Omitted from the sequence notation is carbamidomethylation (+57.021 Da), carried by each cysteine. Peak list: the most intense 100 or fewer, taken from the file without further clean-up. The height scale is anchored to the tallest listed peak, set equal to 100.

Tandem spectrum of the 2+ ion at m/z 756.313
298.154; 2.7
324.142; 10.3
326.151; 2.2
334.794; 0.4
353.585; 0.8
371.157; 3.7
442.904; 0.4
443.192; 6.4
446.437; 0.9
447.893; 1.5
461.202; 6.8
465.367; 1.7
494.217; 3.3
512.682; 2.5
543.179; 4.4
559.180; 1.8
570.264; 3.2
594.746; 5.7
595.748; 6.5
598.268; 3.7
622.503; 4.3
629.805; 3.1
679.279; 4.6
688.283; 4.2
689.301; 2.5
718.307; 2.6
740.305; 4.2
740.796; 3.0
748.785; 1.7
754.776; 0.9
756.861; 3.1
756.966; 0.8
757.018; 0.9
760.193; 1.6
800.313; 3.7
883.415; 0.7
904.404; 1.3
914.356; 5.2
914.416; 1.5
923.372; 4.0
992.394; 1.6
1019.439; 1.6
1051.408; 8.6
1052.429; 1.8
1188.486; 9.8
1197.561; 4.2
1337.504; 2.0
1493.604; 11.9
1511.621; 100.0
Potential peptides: {"HWHHNCFSCAR": "firm, 99%"}
Modifications: only the fixed ones
Molecular formula: C64H86N24O16S2
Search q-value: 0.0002
From protein: Four and a half LIM domains protein 3 (FHL3, Q13643)
Protein's organism: Homo sapiens
Stretches of unproven order: H1-W2, C6-A10
Explained peaks:
b_2: 324.14
b_3-H2O: 443.19
b_3: 461.20
a_4: 570.26
y_9++: 594.75
b_4: 598.27
y_10-NH3++: 679.28
y_6: 800.31
y_7: 914.36
y_8: 1051.41
y_9: 1188.49
b_10: 1337.50

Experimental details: The sample was sourced from Homo sapiens. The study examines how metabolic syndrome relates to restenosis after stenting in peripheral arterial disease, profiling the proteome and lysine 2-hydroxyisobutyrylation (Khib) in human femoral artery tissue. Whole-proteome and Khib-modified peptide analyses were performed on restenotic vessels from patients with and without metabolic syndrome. Cleavage enzyme: trypsin. Spectra were acquired on timsTOF Pro. Fragment m/z values are singly charged equivalents where a charge could be assigned, and as recorded otherwise.